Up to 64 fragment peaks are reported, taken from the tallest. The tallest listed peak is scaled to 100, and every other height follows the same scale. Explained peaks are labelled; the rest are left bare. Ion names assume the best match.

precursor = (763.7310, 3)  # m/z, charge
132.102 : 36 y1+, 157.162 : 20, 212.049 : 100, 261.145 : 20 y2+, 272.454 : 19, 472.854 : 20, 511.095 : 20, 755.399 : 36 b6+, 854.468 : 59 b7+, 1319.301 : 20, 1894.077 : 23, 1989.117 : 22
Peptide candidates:
1. ELRDQLVPFM(ox)EGLLNKEEI	weak

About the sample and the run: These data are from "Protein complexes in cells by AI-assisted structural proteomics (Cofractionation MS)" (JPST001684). Organism of origin: Bacillus subtilis subsp. subtilis str. 168. The sample: strain: 168. The digesting enzyme was trypsin. The instrument was Q Exactive.